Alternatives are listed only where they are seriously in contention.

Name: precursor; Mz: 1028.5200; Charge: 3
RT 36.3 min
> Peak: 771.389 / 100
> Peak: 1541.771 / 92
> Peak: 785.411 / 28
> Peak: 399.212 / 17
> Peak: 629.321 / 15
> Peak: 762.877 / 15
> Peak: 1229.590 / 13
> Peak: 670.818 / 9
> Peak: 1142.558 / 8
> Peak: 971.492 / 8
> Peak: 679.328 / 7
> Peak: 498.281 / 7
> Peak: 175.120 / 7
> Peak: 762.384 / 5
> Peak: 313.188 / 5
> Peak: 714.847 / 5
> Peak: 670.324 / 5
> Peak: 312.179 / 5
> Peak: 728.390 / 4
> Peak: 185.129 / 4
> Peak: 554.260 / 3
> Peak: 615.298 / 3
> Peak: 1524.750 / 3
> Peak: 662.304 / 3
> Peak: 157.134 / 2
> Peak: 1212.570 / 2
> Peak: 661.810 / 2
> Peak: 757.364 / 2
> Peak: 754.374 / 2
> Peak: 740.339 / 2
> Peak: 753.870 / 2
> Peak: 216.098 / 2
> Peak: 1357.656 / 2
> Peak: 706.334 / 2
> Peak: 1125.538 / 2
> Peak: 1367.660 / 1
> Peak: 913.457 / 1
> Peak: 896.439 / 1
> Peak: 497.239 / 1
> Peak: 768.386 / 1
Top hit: (+42.01)-NQIGSVTESLQAC(+57.02)KLAQANGWGVMVSHR (0.90)
Modifications: acetylation on the N-terminus and carbamidomethylation on C13 | Error: +9.9 ppm | Bond coverage: 9 of 27 | Protein match: Alpha-enolase (ENO1, P06733) | Observed mass: 3082.538 Da | Stretches of unproven order: N1-A18, N19-G20
Peak assignments: 175.120 -> y1; 312.179 -> y2; 313.188 -> internal-LQA; 399.212 -> y3; 498.281 -> y4; 629.321 -> y5; 728.390 -> y6; 768.386 -> y7-NH3; 785.411 -> y7; 971.492 -> y8; 1125.538 -> y10-NH3; 1142.558 -> y10

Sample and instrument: Derived from Homo sapiens. Fragmentation mode: HCD.